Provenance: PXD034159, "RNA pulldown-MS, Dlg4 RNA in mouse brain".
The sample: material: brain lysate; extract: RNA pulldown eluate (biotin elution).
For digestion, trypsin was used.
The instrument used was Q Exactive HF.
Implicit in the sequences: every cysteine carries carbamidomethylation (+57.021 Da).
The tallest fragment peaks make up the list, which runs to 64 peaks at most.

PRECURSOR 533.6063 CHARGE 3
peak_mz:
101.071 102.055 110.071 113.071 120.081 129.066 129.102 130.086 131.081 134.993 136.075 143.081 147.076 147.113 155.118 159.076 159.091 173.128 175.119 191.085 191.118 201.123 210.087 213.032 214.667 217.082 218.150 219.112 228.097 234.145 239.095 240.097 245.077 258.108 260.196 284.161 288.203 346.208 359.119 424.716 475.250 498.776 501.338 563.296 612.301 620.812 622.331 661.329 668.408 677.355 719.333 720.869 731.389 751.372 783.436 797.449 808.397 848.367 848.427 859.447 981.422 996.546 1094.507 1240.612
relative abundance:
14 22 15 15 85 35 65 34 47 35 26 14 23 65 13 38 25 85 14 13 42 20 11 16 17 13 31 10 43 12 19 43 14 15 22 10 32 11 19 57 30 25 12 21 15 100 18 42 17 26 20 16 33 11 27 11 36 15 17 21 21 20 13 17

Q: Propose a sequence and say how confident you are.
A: ASSLN[+0.9840]ENVDHSALLK
Conf.: 0.99
Competing matches: none in contention

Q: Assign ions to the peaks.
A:
mz,ion
102.055,imm E
110.071,imm H
129.102,y1-H2O
130.086,y1-NH3
131.081,a2
147.113,y1
159.076,b2
228.097,b3-H2O
260.196,y2
359.119,int(N[+0.9840]EN)
498.776,y9²⁺
563.296,y10²⁺
612.301,y11-NH3²⁺
620.812,y11²⁺
668.408,y6
677.355,y12²⁺
720.869,y13²⁺
783.436,y7
996.546,y9
1240.612,y11

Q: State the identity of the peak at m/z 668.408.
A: The ion y6 gives the peak at m/z 668.408; it corresponds to the last 6 residues (HSALLK), charge 1+.

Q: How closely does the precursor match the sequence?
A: The error is +1.4 ppm, given a calculated m/z of 533.6055.